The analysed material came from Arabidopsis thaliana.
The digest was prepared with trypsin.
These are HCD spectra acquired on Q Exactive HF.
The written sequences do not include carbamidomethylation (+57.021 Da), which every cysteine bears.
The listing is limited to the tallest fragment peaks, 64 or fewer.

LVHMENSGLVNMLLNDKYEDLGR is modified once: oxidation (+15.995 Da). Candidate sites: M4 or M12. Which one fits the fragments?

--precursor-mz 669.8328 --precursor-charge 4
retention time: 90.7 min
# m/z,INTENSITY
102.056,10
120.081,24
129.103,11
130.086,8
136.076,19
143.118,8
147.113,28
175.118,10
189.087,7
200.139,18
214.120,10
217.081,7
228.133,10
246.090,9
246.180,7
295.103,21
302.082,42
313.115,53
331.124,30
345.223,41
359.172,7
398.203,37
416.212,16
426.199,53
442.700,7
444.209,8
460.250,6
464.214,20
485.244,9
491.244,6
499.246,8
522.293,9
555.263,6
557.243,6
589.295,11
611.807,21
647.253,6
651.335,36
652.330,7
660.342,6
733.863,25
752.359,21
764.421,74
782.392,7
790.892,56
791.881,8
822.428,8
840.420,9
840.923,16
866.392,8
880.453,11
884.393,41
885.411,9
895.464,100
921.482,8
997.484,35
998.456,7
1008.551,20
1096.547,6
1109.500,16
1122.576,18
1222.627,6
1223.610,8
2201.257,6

M4 bears the modification, and the peptide is LVHM(+15.99)ENSGLVNMLLNDKYEDLGR. Agreement with y13^2+ at 790.892, b8 at 884.393 and b9 at 997.484 is found for M4 but not for M12.

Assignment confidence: 99%
Peaks accounted for:
mz,ion
790.892,y13^2+
313.115,ENS-H2O internal
884.393,b8
345.223,y3
997.484,b9
331.124,ENS internal
733.863,y12^2+
611.807,y10^2+
752.359,y6
136.076,imm(Y)
840.923,y14^2+ isotope
880.453,y7
589.295,y5
175.118,y1
102.056,imm(E)
840.420,y14^2+
499.246,b9^2+
866.392,b8-H2O
442.700,b8^2+
782.392,y13-NH3^2+
359.172,NML internal
1222.627,y10
1096.547,b10
555.263,y9^2+
460.250,y4